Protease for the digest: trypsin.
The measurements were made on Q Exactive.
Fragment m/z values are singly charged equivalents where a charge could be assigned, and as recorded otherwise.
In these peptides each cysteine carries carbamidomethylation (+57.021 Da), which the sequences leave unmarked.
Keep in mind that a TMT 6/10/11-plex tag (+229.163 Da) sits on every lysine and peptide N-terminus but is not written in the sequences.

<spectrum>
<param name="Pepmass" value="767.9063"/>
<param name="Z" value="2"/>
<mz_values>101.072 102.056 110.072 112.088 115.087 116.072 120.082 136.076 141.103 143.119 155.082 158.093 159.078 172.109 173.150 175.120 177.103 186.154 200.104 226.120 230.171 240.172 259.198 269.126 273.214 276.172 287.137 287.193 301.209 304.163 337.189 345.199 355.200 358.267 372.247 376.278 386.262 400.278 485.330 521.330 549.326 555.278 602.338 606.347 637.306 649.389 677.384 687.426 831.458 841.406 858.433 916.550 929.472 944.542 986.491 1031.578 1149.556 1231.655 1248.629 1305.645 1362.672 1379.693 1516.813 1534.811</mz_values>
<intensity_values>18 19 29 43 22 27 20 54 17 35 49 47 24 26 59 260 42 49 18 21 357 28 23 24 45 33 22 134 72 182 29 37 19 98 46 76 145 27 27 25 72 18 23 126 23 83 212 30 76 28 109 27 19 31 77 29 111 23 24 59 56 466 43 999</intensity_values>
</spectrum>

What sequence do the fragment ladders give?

The uncharged mass of the precursor at m/z 767.9063 (2+) is 1533.798 Da.

Reading the y ions from the C-terminus, with water plus a proton (19.018) as the start:
y1 175.120: +156.102 = R
y2 304.163: +129.043 = a gap consistent with E
y 858.433: +554.270 = an open gap
y 929.472: +71.039 = A
y 986.491: +57.019 = G
y 1149.556: +163.065 = Y
y 1248.629: +99.073 = V
Gap from the last y ion to MH+: 286.18 = G with the terminal +229.16

b series, read from the N-terminus, starting from a proton (1.007):
b1 287.193: +286.186 = G with the terminal +229.16
b2 386.262: +99.069 = V
b3 549.326: +163.064 = Y
b4 606.347: +57.021 = G
b5 677.384: +71.037 = A
b7 831.458: +154.074 = maybe G + P; order not shown
b8 944.542: +113.084 = L/I
b9 1031.578: +87.036 = S
b11 1231.655: +200.077 = maybe A + E; order not shown
Spacing between the final b ion and MH+ minus water: 285.14 = maybe E + R, or V + W; order not shown

Result: GVYGA{154.074}LS{200.077}{129.043}R, incomplete where a mass is shown. L stands for leucine or isoleucine, which have the same mass.

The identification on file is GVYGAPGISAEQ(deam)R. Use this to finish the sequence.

154.074 Da is PG, whose residues add up to 154.074.
200.077 Da is AE, whose residues add up to 200.080.
129.043 Da is Q(deam), whose residues add up to 129.043.
Whole peptide: calculated 1533.799 Da, measured 1533.798.

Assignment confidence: secure
Peak annotations: imm. E = 102.06, imm. R-NH3 = 112.09, imm. Y = 136.08, y1-NH3 = 158.09, y1 = 175.12, int GAP = 226.12, tag ion = 230.17, a1 = 259.20, y2-NH3 = 287.14, b1 = 287.19, y2 = 304.16, int PGIS = 355.20, a2 = 358.27, b2 = 386.26, a3 = 521.33, b3 = 549.33, int PGISAE = 555.28, b4 = 606.35, a5 = 649.39, b5 = 677.38, b7 = 831.46, y8-NH3 = 841.41, y8 = 858.43, a8 = 916.55, y9 = 929.47, b8 = 944.54, y10 = 986.49, b9 = 1031.58, y11 = 1149.56, b11 = 1231.66, y12 = 1248.63, precursor = 1534.81